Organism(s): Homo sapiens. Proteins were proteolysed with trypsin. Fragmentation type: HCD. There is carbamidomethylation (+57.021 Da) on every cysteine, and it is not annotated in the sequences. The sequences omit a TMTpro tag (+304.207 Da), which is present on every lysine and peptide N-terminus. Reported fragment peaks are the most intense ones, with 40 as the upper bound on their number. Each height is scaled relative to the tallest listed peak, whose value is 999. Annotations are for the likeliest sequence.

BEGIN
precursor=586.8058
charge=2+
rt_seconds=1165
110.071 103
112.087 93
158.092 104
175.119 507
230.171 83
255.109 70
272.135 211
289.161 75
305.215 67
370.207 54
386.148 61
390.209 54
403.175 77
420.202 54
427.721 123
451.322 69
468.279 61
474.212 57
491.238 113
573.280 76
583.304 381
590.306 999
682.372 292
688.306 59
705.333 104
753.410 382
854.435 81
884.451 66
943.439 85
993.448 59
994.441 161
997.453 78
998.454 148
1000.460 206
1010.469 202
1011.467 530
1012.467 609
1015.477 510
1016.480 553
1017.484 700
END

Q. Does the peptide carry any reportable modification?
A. None.

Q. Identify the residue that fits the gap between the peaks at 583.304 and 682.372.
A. The residue matching the gap of 99.068 is valine (V), residue mass 99.068.

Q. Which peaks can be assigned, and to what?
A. 590.306 y5; 175.119 y1; 753.410 b4; 583.304 b2; 682.372 b3; 272.135 y2-NH3; 491.238 y4; 705.333 y6; 158.092 y1-NH3; 112.087 R-NH3 immonium; 403.175 y3-NH3; 573.280 y5-NH3; 289.161 y2; 305.215 intact tag; 884.451 b5; 468.279 b1; 688.306 y6-NH3; 474.212 y4-NH3; 420.202 y3

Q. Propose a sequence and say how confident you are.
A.
1. YDVAMNR, 0.99